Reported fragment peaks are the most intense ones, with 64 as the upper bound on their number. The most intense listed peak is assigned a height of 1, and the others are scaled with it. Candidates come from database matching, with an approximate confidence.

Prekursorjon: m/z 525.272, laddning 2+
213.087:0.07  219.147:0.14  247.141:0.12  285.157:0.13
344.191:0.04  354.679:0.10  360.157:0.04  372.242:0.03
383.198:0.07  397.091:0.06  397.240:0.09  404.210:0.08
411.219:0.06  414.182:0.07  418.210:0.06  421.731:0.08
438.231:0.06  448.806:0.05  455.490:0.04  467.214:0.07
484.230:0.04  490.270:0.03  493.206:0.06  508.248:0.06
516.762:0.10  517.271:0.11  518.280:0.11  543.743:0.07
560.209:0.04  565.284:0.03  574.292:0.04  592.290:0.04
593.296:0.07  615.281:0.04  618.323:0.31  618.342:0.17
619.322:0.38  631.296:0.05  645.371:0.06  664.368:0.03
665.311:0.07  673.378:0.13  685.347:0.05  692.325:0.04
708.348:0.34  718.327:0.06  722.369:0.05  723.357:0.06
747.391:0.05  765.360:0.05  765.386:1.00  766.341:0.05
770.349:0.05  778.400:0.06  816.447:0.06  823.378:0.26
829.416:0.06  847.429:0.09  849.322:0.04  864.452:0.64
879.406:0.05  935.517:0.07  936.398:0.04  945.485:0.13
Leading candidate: NAVFTENVR (0.99)
Modified residues: none
Monoisotopic mass: 1048.5302 Da
Bond coverage: 4 of 8
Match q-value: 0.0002
Source protein: ModeA, molybdenum ABC transporter, periplasmic molybdenum-binding protein (modA, Q579Z5)
Taxon: Brucella abortus
Precursor neutral mass: 1048.529 Da
Fragment annotation:
m/z 285.157: b3
m/z 383.198: y6++
m/z 516.762: precursor-NH3++
m/z 517.271: y4
m/z 618.323: y5
m/z 747.391: y6-H2O
m/z 765.386: y6
m/z 847.429: y7-NH3
m/z 864.452: y7

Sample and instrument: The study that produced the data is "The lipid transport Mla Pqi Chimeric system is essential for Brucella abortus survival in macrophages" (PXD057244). The sample was taken from Brucella abortus. Conditions of this sample: material: cell lysate; extract: Strep-tag affinity pull-down of MpcA (MagStrep XT beads). Enzyme used for proteolysis: trypsin. Spectrometer: timsTOF Pro.